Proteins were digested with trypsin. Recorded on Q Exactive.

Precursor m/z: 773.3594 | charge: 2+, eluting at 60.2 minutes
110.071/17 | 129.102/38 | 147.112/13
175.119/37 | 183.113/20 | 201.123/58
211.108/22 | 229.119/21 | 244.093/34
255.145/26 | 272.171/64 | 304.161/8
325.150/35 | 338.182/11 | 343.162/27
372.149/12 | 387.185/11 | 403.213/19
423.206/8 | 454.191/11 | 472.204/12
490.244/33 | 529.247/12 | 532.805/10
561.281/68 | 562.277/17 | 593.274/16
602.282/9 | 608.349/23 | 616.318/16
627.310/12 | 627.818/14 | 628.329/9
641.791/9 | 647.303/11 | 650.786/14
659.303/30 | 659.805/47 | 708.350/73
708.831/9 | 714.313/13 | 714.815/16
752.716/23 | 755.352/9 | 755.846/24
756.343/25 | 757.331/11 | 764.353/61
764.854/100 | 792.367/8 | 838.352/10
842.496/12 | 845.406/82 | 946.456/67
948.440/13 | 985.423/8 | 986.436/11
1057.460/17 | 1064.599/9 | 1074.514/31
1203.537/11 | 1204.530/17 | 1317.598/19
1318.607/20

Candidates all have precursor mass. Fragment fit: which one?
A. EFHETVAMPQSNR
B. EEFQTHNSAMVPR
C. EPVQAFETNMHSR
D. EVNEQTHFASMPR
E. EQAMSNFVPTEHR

Option: D; peptide: EVNEQTHFASMPR. Series b and y, matched ions: 2 for A, 3 for B, 2 for C, 17 for D and 2 for E.

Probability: 99%
Peak annotations:
175.119 y1
272.171 y2
403.213 y3
490.244 y4
561.281 y5
708.350 y6
845.406 y7
423.206 y7++
946.456 y8
1074.514 y9
602.282 y10++
1317.598 y11
659.303 y11++
708.831 y12++
229.119 b2
343.162 b3
472.204 b4
255.145 y2-NH3
529.247 y9-NH3++
593.274 y10-H2O++
650.786 y11-NH3++
211.108 b2-H2O
325.150 b3-H2O
454.191 b4-H2O
201.123 a2
764.353 parent-H2O++
244.093 NE internal
372.149 NEQ internal
110.071 imm. H
659.805 y11++ isotope
764.854 parent-H2O++ isotope
1318.607 y11 isotope